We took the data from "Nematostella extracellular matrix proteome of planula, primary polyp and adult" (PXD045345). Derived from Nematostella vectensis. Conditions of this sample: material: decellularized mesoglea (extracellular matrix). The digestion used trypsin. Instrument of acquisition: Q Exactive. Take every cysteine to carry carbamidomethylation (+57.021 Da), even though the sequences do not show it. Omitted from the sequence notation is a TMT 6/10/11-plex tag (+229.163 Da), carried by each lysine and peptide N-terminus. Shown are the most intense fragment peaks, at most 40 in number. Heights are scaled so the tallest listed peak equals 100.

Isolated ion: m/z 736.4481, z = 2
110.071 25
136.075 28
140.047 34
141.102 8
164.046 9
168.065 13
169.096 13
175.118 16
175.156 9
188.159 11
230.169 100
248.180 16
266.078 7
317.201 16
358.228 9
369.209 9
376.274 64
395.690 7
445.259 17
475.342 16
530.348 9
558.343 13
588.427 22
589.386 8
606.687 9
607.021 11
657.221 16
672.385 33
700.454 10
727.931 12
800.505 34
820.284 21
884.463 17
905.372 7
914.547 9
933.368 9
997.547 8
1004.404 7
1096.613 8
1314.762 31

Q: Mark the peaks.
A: 376.274 is y1 +K, 475.342 is y2 +V, 588.427 is y3 +L, 800.505 is y5 +PD, 914.547 is y6 +N, 317.201 is b1 +S, 445.259 is b2 +Q, 558.343 is b3 +L, 672.385 is b4 +N, 884.463 is b6 +PD, 997.547 is b7 +L, 1096.613 is b8 +V, 530.348 is a3, 727.931 is p-NH3^2, 230.169 is tag ion

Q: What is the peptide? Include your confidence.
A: SQLNPDLVK (high)

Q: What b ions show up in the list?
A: b1, b2, b3, b4, b6, b7 and b8.

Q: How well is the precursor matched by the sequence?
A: With a calculated m/z of 736.4479, the error comes to +0.3 ppm.

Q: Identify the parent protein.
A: Uncharacterized protein (NEMVEDRAFT_v1g239814, A7RPN4), residues 323 to 331.

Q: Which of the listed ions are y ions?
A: y1, y2, y3, y5 and y6.